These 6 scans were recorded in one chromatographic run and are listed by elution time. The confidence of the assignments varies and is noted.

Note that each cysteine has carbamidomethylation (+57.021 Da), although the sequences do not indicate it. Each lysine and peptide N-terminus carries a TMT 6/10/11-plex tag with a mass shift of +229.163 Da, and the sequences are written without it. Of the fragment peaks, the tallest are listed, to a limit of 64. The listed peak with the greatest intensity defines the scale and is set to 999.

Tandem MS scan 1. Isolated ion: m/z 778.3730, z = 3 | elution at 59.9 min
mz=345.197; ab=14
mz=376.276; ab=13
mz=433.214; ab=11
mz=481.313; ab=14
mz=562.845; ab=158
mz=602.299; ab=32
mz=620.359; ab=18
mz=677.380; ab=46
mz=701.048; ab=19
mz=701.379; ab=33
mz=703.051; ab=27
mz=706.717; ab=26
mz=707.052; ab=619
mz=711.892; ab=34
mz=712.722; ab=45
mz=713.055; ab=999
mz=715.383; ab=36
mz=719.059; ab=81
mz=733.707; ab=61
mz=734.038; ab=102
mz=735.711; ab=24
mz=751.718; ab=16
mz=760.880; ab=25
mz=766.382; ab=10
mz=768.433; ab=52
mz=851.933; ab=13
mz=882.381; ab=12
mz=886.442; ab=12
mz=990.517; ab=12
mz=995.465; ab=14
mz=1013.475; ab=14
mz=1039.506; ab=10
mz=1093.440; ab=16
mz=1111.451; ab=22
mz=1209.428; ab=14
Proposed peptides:
- DTSS(+79.97)IS(+79.97)NDYNNKK [favoured]
- DTS(+79.97)SIS(+79.97)NDYNNKK [outside chance]
- DT(+79.97)SSIS(+79.97)NDYNNKK [outside chance]
The site of the modification is ambiguous.
Neutral mass: 2332.097 Da
Fragment assignments, assuming the first:
376.276  y1
481.313  y4(2+)
562.845  y5(2+)
620.359  y6(2+)
677.380  y7(2+)
760.880  y8(2+)
345.197  b1
1209.428  b8
711.892  y8-H3PO4(2+)
768.433  y9-H3PO4(2+)
851.933  y10-H3PO4(2+)
602.299  b4-H3PO4
715.383  b5-H3PO4
882.381  b6-H3PO4
1111.451  b8-H3PO4

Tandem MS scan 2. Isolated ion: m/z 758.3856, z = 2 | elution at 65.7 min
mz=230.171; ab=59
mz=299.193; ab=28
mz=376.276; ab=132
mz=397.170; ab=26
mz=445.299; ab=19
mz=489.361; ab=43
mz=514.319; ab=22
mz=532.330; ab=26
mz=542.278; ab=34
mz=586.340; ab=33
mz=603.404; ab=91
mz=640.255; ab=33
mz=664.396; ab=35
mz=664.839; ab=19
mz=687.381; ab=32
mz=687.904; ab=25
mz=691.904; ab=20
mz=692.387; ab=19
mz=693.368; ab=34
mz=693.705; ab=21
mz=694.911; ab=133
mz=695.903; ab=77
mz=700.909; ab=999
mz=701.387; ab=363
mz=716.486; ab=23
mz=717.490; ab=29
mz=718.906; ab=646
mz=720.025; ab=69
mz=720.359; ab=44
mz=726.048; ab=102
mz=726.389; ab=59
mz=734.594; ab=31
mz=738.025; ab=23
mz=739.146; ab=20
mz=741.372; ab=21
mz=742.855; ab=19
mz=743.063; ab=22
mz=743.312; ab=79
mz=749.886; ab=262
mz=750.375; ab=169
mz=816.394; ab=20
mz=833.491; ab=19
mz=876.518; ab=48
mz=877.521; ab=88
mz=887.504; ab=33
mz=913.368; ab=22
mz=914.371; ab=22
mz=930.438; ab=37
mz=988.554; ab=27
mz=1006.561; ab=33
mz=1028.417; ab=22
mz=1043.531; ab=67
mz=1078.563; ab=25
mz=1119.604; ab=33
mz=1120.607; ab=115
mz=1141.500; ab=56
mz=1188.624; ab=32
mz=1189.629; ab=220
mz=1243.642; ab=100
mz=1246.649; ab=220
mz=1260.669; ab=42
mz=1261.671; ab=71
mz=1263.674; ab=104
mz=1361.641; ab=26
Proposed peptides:
- S(+79.97)NECINLK [probable]
Mods: phosphorylation on S1
Neutral mass: 1514.757 Da
Fragment assignments:
376.276  y1
489.361  y2
603.404  y3
716.486  y4
876.518  y5
1119.604  y7
397.170  b1
640.255  b3
913.368  b5
542.278  b3-H3PO4
230.171  cleaved tag
914.371  b5 isotope

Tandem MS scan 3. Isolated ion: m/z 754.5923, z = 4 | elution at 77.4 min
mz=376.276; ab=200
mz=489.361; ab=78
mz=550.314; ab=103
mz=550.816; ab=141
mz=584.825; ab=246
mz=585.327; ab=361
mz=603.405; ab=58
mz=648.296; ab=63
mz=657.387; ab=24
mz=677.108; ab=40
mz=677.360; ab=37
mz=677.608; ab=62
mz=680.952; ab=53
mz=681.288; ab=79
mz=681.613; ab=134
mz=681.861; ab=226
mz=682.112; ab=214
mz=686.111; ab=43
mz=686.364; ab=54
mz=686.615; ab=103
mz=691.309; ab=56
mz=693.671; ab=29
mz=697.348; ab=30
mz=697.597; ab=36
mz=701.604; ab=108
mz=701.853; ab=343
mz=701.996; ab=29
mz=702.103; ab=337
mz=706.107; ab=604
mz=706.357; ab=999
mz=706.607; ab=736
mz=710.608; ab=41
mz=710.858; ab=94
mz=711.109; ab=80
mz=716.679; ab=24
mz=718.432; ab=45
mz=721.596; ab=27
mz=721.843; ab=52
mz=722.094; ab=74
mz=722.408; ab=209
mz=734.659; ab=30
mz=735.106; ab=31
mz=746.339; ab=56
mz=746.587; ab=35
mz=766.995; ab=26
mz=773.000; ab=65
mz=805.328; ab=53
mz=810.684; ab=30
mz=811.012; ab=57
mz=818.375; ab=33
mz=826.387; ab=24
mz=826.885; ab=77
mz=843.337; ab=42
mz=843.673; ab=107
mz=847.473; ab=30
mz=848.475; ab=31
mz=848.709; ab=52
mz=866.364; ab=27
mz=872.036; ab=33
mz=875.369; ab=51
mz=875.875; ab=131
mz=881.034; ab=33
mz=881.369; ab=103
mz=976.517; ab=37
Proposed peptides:
- SYKFDS(+79.97)PPHS(+79.97)CDEEDNIK [probable]
Mods: phosphorylation on S6 and phosphorylation on S10
Neutral mass: 3014.340 Da
Fragment assignments:
376.276  y1
489.361  y2
603.405  y3
718.432  y4
847.473  y5
976.517  y6
875.369  y12(2+)
550.314  b5(2+)
826.387  y12-H3PO4(2+)
866.364  y12-H2O(2+)
584.825  b6-H3PO4(2+)
550.816  b5(2+) isotope
848.475  y5 isotope

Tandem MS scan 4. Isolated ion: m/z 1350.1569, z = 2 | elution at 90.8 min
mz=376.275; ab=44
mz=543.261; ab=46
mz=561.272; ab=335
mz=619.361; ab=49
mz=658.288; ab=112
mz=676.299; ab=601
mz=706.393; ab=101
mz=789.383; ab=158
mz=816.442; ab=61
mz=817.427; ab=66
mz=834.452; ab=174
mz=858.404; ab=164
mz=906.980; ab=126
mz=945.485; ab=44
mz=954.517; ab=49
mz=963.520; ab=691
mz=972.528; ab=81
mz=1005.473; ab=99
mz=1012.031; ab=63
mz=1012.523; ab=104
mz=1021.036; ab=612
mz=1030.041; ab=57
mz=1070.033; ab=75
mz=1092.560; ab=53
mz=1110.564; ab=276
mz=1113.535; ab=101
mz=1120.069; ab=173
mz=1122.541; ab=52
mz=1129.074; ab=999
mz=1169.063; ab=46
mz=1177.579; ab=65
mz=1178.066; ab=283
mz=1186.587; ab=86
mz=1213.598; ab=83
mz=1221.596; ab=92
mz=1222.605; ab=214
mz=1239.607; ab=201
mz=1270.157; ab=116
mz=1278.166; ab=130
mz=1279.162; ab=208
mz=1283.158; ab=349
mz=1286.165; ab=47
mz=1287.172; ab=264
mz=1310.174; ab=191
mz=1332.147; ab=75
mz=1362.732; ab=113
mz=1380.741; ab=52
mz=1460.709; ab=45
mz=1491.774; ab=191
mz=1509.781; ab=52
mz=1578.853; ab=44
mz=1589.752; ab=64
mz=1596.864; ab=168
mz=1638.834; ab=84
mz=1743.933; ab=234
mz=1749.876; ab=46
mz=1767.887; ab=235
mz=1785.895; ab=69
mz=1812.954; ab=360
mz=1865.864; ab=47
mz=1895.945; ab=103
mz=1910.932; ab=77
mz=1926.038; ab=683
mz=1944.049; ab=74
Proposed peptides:
- DTDDIS(+79.97)FKEFEQSNEK [secure]
Mods: phosphorylation on S6
Neutral mass: 2698.299 Da
Fragment assignments:
376.275  y1
619.361  y3
706.393  y4
834.452  y5
1110.564  y7
1239.607  y8
1596.864  y9
1743.933  y10
1910.932  y11
1070.033  y13(2+)
1178.066  y15(2+)
561.272  b3
676.299  b4
789.383  b5
1460.709  b8
1589.752  b9
1865.864  b11
816.442  y5-H2O
817.427  y5-NH3
945.485  y6-H2O
1092.560  y7-H2O
1221.596  y8-H2O
1578.853  y9-H2O
1812.954  y11-H3PO4
906.980  y11-H3PO4(2+)
1926.038  y12-H3PO4
963.520  y12-H3PO4(2+)
1021.036  y13-H3PO4(2+)
1129.074  y15-H3PO4(2+)
1169.063  y15-H2O(2+)
543.261  b3-H2O
658.288  b4-H2O
858.404  b6-H3PO4
1005.473  b7-H3PO4
1362.732  b8-H3PO4
1491.774  b9-H3PO4
1638.834  b10-H3PO4
1767.887  b11-H3PO4
1895.945  b12-H3PO4
1113.535  b15-H3PO4(2+)

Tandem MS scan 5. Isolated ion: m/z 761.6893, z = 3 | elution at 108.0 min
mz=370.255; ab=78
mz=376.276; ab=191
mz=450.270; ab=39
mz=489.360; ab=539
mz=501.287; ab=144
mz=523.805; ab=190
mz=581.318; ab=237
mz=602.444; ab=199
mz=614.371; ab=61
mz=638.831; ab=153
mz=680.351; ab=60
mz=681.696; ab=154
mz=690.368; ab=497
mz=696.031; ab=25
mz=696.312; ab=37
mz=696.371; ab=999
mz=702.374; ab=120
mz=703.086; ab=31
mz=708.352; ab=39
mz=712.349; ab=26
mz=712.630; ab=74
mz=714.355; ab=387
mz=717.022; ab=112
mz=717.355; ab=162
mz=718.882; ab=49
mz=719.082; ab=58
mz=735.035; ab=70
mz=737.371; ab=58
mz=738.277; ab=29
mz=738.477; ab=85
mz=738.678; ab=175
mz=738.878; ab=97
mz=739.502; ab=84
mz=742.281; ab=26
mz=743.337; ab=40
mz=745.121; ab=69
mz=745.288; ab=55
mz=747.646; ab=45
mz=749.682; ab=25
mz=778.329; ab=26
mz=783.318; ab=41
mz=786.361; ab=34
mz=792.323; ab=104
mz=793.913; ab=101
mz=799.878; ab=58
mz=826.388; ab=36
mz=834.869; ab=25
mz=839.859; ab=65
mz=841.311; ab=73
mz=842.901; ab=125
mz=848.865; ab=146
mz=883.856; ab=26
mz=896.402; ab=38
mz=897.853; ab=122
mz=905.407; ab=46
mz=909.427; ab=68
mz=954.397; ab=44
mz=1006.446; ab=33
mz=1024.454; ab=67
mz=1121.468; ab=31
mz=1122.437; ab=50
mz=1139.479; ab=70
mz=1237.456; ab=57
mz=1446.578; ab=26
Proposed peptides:
- S(+79.97)TTLNT(+79.97)DDFCHIIK [uncertain]
- STT(+79.97)LNT(+79.97)DDFCHIIK [outside chance]
- ST(+79.97)TLNT(+79.97)DDFCHIIK [outside chance]
The site of the modification is ambiguous.
Neutral mass: 2282.046 Da
Fragment assignments, assuming the first:
376.276  y1
489.360  y2
602.444  y3
739.502  y4
370.255  y4(2+)
450.270  y5(2+)
523.805  y6(2+)
581.318  y7(2+)
638.831  y8(2+)
786.361  y10(2+)
842.901  y11(2+)
712.349  b4
826.388  b5
1122.437  b7
1237.456  b8
841.311  b11(2+)
897.853  b12(2+)
954.397  b13(2+)
680.351  y9-H3PO4(2+)
737.371  y10-H3PO4(2+)
793.913  y11-H3PO4(2+)
501.287  b3-H3PO4
614.371  b4-H3PO4
909.427  b6-H3PO4
1024.454  b7-H3PO4
1139.479  b8-H3PO4
1446.578  b10-H3PO4
792.323  b11-H3PO4(2+)
848.865  b12-H3PO4(2+)
905.407  b13-H3PO4(2+)

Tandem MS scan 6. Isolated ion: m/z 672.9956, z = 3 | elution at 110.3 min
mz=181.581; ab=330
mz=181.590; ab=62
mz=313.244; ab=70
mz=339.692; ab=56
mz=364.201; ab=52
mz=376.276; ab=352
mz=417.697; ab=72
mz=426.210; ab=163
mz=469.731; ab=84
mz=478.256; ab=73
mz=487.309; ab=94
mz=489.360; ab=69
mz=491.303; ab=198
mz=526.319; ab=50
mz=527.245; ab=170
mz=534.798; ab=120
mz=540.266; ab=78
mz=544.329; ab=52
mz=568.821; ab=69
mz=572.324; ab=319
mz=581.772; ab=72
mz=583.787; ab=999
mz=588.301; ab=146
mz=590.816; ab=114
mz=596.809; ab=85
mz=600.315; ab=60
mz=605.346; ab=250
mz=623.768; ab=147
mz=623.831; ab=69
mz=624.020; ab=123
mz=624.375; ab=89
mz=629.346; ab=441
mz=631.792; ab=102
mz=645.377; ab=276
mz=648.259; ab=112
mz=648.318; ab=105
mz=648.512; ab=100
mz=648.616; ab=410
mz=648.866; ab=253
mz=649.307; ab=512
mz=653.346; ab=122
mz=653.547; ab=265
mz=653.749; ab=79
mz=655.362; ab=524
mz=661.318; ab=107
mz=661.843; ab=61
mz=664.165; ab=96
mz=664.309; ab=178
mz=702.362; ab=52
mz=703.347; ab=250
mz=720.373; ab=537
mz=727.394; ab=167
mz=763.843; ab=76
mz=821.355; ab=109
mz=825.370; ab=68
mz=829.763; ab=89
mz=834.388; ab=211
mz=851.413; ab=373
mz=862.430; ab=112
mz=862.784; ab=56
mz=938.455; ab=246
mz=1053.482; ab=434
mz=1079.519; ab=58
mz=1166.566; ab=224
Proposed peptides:
- NSNS(+79.97)IIDIMDNDK [favoured]
- NS(+79.97)NSIIDIMDNDK [outside chance]
The site of the modification is ambiguous.
Neutral mass: 2015.965 Da
Fragment assignments, assuming the first:
376.276  y1
491.303  y2
605.346  y3
720.373  y4
851.413  y5
426.210  y5(2+)
1079.519  y7
540.266  y7(2+)
596.809  y8(2+)
653.346  y9(2+)
825.370  b5
938.455  b6
1053.482  b7
1166.566  b8
702.362  y4-H2O
703.347  y4-NH3
834.388  y5-NH3
417.697  y5-NH3(2+)
727.394  b5-H3PO4

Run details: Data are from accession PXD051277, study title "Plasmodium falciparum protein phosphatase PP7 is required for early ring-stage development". Sample source (organism): Plasmodium falciparum 3D7. Experimental condition: strain: 3D7 DiCre PP7-HA:loxP; material: schizonts (saponin-lysed parasite pellet); medium: RPMI 1640 with Albumax II in human erythrocytes; extract: SMOAC phosphopeptide enrichment, basic reversed-phase fractionation; tmt channels: vehicle (DMSO) vs rapamycin-induced PP7 disruption, 5 each; fraction: fraction 4. The digestion used trypsin. MS2 spectra: CID, acquired on Orbitrap Eclipse.